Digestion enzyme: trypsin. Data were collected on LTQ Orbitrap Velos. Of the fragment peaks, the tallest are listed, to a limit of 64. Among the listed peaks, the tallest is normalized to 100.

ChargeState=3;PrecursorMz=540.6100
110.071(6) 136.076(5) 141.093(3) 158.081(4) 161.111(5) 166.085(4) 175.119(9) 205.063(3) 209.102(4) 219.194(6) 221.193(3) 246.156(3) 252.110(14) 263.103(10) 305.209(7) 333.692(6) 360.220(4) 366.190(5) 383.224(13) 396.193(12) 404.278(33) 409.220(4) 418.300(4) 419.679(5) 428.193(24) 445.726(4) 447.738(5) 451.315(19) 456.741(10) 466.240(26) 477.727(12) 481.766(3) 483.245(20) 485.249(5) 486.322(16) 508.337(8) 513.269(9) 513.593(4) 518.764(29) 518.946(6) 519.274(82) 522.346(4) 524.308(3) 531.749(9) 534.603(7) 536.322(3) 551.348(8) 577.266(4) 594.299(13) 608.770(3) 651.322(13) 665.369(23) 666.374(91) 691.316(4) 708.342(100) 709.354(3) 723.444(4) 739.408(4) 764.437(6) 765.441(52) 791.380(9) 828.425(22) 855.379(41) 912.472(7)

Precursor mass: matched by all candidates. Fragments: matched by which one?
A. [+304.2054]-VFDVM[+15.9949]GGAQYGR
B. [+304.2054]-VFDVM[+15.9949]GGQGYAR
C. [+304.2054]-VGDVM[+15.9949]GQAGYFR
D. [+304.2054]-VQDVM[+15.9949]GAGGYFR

B: [+304.2054]-VFDVM[+15.9949]GGQGYAR. b and y ions matched: 13 for A, 16 for B, 4 for C and 4 for D.

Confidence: secure
Fragment annotation: 175.119: y1, 246.156: y2, 409.220: y3, 466.240: y4, 594.299: y5, 651.322: y6, 708.342: y7, 855.379: y8, 428.193: y8++, 477.727: y9++, 608.770: y11++, 404.278: b1, 551.348: b2, 666.374: b3, 765.441: b4, 912.472: b5, 577.266: y5-NH3, 691.316: y7-NH3, 791.380: y8-CH4SO, 396.193: y8-CH4SO++, 419.679: y8-NH3++, 445.726: y9-CH4SO++, 519.274: parent-CH4SO+++, 534.603: parent-H2O+++, 205.063: internal M[+15.9949]G, 263.103: internal FD, 136.076: imm. Y